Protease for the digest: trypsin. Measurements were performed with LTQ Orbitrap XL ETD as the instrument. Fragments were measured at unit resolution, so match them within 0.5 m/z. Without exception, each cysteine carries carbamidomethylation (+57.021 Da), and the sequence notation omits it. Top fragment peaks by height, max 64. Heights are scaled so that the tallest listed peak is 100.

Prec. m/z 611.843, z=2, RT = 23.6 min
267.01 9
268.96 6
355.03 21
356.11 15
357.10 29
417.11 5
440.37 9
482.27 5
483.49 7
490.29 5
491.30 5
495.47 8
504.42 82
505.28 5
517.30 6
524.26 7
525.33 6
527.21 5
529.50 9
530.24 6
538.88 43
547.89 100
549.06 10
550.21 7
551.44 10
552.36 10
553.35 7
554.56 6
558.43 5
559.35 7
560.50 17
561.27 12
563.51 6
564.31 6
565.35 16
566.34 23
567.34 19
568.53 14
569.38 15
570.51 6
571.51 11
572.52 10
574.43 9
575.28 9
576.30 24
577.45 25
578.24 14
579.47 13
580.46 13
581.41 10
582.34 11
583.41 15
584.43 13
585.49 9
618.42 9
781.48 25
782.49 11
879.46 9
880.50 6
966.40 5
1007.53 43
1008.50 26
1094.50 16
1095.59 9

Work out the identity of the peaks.
547.89 [y9(2+)]; 504.42 [y8(2+)]; 1007.53 [y8]; 538.88 [b9(2+) or y9-H2O(2+)]; 1008.50 [y8 13C]; 781.48 [y6]; 1094.50 [y9]; 782.49 [y6 13C]; 618.42 [y5]; 1095.59 [y9 13C]; 517.30 [y4]

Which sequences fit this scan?
KSPEYTTLRK - 99%